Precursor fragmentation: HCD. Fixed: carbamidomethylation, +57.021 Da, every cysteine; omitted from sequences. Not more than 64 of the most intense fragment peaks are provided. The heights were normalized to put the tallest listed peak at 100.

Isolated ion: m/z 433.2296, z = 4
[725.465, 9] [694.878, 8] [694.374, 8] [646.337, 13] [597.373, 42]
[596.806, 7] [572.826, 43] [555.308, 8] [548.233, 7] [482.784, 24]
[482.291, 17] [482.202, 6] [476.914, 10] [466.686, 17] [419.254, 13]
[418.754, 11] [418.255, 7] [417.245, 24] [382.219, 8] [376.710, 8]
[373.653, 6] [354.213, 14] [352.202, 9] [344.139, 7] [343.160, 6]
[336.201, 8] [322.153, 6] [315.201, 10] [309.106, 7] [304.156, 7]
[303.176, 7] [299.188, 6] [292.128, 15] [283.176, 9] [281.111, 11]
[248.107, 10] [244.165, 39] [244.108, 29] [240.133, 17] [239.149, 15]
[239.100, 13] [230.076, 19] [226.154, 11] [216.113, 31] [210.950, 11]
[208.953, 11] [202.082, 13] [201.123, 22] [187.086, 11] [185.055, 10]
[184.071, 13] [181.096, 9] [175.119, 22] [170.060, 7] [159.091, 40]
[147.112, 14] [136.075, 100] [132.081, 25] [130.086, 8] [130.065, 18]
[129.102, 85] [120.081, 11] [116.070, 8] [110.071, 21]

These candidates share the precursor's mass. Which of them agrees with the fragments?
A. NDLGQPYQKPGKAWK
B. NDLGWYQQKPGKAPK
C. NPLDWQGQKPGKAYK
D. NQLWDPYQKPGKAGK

Best fit: B

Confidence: 0.99
Annotated peaks: 136.075 imm Y | 129.102 y1-H2O | 572.826 y10 2+ | 597.373 y6 | 159.091 imm W | 244.165 y2 | 482.784 y9-NH3 2+ | 230.076 b2 | 147.112 y1 | 354.213 QKP internal | 202.082 a2 | 226.154 y2-H2O | 418.754 y8-NH3 2+ | 315.201 y3 | 725.465 y7 | 283.176 KPG internal | 694.878 y12 2+ iso1 | 382.219 y10 3+ | 130.086 y1-NH3 | 694.374 y12 2+ | 343.160 b3 | 299.188 y6 2+